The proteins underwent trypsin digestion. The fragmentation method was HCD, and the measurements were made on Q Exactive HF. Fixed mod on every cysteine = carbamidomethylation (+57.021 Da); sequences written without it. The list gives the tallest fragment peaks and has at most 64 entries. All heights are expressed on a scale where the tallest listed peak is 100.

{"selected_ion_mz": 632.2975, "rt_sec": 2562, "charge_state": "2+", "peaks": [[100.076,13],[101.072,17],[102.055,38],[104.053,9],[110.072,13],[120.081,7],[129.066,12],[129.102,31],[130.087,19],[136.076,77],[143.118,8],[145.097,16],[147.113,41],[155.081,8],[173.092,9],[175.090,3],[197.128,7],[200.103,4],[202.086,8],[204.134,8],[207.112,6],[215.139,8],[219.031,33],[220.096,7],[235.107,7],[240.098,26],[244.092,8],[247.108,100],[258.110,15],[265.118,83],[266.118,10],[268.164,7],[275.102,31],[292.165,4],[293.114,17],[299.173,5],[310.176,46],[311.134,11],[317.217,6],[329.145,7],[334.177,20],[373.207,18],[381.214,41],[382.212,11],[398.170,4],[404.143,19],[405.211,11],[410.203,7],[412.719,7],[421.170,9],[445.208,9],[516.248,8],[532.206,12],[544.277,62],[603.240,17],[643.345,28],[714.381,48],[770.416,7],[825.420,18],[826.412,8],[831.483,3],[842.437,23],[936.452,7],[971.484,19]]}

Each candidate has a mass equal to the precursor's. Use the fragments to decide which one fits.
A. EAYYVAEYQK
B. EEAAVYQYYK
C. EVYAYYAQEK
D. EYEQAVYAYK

Best fit: D
In terms of matched b and y ions, the counts are 1 for A, 2 for B, 1 for C and 9 for D.

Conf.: 99%
Identified fragments:
- immonium Q, 101.07
- a(1), 102.06
- y(1)-H2O, 129.10
- y(1)-NH3, 130.09
- immonium Y, 136.08
- y(1), 147.11
- QA internal, 200.10
- YA-CO internal, 207.11
- YA internal, 235.11
- EQ-H2O internal, 240.10
- EQ internal, 258.11
- a(2), 265.12
- b(2)-H2O, 275.10
- y(2)-H2O, 292.17
- b(2), 293.11
- QAV internal, 299.17
- y(2), 310.18
- EQA-H2O internal, 311.13
- EQA internal, 329.15
- AVY internal, 334.18
- y(3), 381.21
- YAY internal, 398.17
- b(3)-H2O, 404.14
- AVYA internal, 405.21
- YEQ internal, 421.17
- b(4)-H2O, 532.21
- y(4), 544.28
- b(5)-H2O, 603.24
- y(5), 643.35
- y(6), 714.38
- y(7)-NH3, 825.42
- y(7), 842.44
- y(8), 971.48